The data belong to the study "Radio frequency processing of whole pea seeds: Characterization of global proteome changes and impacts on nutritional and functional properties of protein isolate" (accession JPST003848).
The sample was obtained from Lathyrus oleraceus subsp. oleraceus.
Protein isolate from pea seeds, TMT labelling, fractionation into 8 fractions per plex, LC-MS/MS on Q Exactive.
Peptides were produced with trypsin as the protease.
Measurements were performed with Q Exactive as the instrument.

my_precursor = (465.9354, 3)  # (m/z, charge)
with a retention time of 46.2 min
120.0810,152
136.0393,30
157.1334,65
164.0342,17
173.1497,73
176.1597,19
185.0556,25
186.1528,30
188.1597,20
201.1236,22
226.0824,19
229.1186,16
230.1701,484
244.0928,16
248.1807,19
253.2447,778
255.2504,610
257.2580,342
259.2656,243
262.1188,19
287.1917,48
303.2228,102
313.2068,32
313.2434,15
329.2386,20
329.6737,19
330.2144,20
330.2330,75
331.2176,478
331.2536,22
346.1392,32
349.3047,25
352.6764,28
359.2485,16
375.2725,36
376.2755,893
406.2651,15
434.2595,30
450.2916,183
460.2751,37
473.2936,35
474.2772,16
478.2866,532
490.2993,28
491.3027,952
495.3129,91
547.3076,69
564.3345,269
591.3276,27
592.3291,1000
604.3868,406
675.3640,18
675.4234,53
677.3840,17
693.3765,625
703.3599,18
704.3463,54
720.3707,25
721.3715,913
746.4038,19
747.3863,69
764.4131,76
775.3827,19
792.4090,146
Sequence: [+229.1629]-TFNEALDK[+229.1629]
Match probability: 99%
Other possibilities: none found
PTMs: a TMT 6/10/11-plex tag on the N-terminus and a TMT 6/10/11-plex tag on K8
Formula: C57[13C]8H104N12[15N]2O19
Monoisotopic mass: 1394.7811 Da
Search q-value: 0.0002
Precursor neutral mass: 1394.784 Da
Order not fixed by the main ion series: none
Explained peaks:
376.2755	y1
491.3027	y2
604.3868	y3
675.4234	y4
331.2176	b1
478.2866	b2
592.3291	b3
721.3715	b4
792.4090	b5
359.2485	y1-NH3
473.2936	y2-H2O
474.2772	y2-NH3
460.2751	b2-H2O
703.3599	b4-H2O
704.3463	b4-NH3
775.3827	b5-NH3
303.2228	a1
450.2916	a2
564.3345	a3
693.3765	a4
764.4131	a5
201.1236	int. LD-CO
226.0824	int. NE-H2O
229.1186	int. LD
244.0928	int. NE
262.1188	int. FN
120.0810	imm(F)
230.1701	cleaved tag